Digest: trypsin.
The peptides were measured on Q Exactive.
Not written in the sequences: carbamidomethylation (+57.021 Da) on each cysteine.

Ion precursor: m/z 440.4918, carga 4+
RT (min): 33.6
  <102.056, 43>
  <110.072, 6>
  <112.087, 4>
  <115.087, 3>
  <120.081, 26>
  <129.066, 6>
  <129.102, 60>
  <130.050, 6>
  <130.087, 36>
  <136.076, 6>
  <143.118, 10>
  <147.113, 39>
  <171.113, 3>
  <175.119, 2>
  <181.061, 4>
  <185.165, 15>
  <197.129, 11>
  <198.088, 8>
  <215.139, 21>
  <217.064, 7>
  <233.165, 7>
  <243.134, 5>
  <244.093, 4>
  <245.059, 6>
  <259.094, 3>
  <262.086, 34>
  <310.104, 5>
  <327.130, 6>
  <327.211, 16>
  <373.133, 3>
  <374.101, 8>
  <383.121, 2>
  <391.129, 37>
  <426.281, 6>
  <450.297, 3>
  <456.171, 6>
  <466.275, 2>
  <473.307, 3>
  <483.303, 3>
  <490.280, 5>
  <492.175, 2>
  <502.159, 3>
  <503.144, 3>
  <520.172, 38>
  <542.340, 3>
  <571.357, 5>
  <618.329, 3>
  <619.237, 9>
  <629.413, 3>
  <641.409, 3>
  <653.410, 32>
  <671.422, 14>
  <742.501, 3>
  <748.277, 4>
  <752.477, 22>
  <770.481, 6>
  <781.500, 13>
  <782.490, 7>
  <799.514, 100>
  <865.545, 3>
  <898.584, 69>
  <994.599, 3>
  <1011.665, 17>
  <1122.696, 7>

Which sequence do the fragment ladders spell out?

With m/z 440.4918 and charge 4+, the precursor has a neutral mass of 1757.938 Da.

y-ion ladder, read starting at the C-terminus, from H2O plus a proton (19.018):
y1 147.113: +128.095 = K
y 473.307: +326.194 = a gap that this step does not resolve
y 629.413: +156.106 = R
y 742.501: +113.088 = L/I
y 799.514: +57.013 = G
y 898.584: +99.070 = V
y 1011.665: +113.081 = L/I
Going from the last y ion to the whole peptide (MH+): 747.28 = a gap that this step does not resolve

b ladder from the N-terminus, baseline proton = 1.007:
b2 262.086: +261.079 = a mass that would fit C(+57.02) + T, or M(+15.99) + N
b3 391.129: +129.043 = E
b4 520.172: +129.043 = E
b5 619.237: +99.065 = V
b6 748.277: +129.040 = E

Together the steps give <261.079>EEVELVGLR<326.194>K, with each open stretch written as its mass. Any L could be I.

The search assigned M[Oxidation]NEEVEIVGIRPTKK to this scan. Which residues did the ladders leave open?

The gap of 261.079 is M[Oxidation]N, calculated 261.078.
The gap of 326.194 is PTK, calculated 326.195.
Calculated mass 1757.935 Da; observed 1757.938 Da.

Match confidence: almost certain
Annotation: 799.514: y7, 898.584: y8, 129.102: y1-H2O, 102.056: E immonium, 147.113: y1, 520.172: b4, 391.129: b3, 130.087: y1-NH3, 262.086: b2, 215.139: internal-EI-CO, 1011.665: y9, 781.500: y7-H2O, 143.118: internal-GI-CO, 619.237: b5, 374.101: b3-NH3, 198.088: b2-CH4SO, 1122.696: y10-H2O, 782.490: y7-NH3, 426.281: internal-VGIR, 327.130: b3-CH4SO, 456.171: b4-CH4SO, 245.059: b2-NH3, 243.134: internal-EI, 244.093: internal-NE, 112.087: R-NH3 immonium, 748.277: b6, 373.133: internal-NEE, 503.144: b4-NH3, 171.113: internal-GI, 742.501: y6, 502.159: b4-H2O, 259.094: internal-EE, 629.413: y5, 473.307: y4, 483.303: internal-RPTK, 492.175: a4